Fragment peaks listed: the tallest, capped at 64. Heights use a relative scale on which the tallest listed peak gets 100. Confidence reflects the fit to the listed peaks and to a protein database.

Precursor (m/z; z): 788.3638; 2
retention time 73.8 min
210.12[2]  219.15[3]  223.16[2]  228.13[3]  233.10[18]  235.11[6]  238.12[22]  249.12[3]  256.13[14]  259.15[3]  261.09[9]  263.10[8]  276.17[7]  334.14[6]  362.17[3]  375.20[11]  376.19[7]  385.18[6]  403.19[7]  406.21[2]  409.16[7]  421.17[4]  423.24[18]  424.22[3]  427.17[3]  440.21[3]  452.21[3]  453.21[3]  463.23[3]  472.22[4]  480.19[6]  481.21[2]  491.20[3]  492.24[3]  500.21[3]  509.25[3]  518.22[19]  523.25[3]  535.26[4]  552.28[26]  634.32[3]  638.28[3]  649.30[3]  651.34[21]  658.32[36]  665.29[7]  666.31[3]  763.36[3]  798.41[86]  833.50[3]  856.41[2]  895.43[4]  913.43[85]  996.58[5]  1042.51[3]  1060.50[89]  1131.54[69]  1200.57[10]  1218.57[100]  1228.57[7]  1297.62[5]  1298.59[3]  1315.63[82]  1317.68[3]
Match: EMPSAFDFVEFTR
Estimated confidence: high
Modifications: none; Molecular formula: C72H102N16O22S; Precursor mass error: +3.5 ppm; Cleavages seen: 10 of 12; Observed mass: 1574.713 Da
Annotated peaks: y10 1218.57; y8 1060.50; y6 798.41; y7 913.43; y11 1315.63; y9 1131.54; y11^2 658.32; y4 552.28; internal-PSA-H2O 238.12; y5 651.34; internal-PSAFD 518.22; a2 233.10; y3 423.24; internal-PSA 256.13; y10-H2O 1200.57; b2 261.09; internal-FD 263.10; internal-PSAFDF 665.29; internal-FVE 376.19; y2 276.17; internal-FD-CO 235.11; y11-H2O 1297.62; y4-NH3 535.26; y7-H2O 895.43; internal-SAFD 421.17; internal-DFV 362.17; y5-NH3 634.32; y11-NH3 1298.59; internal-FT 249.12; y8-H2O 1042.51; b4-H2O 427.17; internal-FVEF 523.25; y3-NH3 406.21

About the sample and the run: The sample under study is from Oncorhynchus mykiss. Conditions of this sample: material: posterior intestinal mucosa; treatment: Yersinia ruckeri biotype 2 (A7959-11) bath exposure; time: 3 days post exposure; extract: FASP tryptic digest. For digestion, trypsin was used. Mass spectrometer: TripleTOF 5600.